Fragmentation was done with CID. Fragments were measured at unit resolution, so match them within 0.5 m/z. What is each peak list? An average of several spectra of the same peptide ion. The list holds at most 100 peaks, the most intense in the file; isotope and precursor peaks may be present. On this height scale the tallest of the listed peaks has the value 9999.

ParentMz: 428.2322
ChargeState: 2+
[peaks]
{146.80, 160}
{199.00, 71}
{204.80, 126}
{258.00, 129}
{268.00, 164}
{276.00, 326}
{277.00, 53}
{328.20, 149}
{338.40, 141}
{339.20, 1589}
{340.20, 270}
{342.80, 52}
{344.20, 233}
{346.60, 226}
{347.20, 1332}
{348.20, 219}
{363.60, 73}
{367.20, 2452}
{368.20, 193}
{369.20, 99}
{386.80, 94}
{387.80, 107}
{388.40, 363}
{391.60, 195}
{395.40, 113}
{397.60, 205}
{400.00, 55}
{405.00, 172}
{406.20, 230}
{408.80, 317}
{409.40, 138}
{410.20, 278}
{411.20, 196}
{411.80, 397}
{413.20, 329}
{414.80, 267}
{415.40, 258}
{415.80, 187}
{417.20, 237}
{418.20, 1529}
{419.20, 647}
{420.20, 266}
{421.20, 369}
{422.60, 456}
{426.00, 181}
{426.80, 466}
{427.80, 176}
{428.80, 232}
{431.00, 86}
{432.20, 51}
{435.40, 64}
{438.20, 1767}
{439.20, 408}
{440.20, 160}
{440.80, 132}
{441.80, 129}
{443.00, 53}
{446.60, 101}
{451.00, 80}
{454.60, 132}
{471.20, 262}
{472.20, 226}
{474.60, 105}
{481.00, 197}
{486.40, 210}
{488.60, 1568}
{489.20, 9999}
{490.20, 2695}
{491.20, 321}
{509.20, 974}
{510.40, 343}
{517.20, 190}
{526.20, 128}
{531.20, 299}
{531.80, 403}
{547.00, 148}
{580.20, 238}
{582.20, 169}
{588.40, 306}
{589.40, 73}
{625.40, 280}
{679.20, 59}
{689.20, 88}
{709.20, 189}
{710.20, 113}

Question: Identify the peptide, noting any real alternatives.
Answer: E(pyro)GVVAAAEK
Confidence in the match: 0.99
Other candidates: none

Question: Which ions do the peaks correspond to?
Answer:
* 489.20 = y5
* 490.20 = y5 isotope
* 367.20 = b4
* 438.20 = b5
* 339.20 = a4
* 418.20 = y4
* 347.20 = y3
* 509.20 = b6
* 439.20 = b5 isotope
* 510.40 = b6 isotope
* 588.40 = y6
* 410.20 = a5
* 471.20 = y5-H2O
* 580.20 = b7
* 344.20 = y7++
* 368.20 = b4 isotope
* 589.40 = y6 isotope

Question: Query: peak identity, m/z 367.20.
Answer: The peak at m/z 367.20 is b4: the first 4 residues (EGVV), charge 1+.

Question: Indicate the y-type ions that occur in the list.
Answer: y3, y4, y5, y6 and y7.

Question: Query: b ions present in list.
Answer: b4, b5, b6 and b7.

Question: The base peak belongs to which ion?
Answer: mz=489.20; ion=y5; description=the last 5 residues (AAAEK), charge 1+